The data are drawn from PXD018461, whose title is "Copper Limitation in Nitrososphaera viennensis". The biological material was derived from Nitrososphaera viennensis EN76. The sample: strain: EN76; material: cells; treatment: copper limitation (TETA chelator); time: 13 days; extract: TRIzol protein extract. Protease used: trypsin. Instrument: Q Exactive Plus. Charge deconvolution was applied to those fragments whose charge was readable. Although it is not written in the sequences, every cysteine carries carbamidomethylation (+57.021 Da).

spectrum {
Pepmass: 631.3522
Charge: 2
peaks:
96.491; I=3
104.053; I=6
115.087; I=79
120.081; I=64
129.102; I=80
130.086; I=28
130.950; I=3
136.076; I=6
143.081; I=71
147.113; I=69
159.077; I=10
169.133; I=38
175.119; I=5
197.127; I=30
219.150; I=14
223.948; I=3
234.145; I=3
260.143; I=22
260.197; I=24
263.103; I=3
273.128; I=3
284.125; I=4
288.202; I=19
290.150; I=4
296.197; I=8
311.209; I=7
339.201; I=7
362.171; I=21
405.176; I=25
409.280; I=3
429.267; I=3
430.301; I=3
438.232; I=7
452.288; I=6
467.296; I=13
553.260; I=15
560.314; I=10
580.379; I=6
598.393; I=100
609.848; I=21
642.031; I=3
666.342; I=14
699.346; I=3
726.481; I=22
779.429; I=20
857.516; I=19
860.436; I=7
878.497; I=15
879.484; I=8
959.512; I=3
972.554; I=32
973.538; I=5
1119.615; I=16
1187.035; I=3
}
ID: [+43.0058]-VFDMKPAGIIK
Confidence: 90%
Theoretical neutral mass: 1260.6900 Da | Explained intensity: 66% | Bonds covered: 8 of 10 | Source protein: Methionine adenosyltransferase (metK, A0A060HM19) | Precursor neutral mass: 1260.690 Da | Order not fixed by the main ion series: P6-A7, G8-I9
Fragment matches:
y(6): 598.393
y(1)-H2O: 129.102
a(1): 115.087
b(1): 143.081
y(1): 147.113
immonium F: 120.081
y(9): 972.554
y(1)-NH3: 130.086
b(3): 405.176
y(2): 260.197
internal MK: 260.143
y(7): 726.481
y(10): 1119.615
y(10)++: 560.314
internal PAGI: 339.201
internal PAGII: 452.288
immonium M: 104.053
b(2): 290.150
y(4): 430.301
internal FD: 263.103
y(8)++: 429.267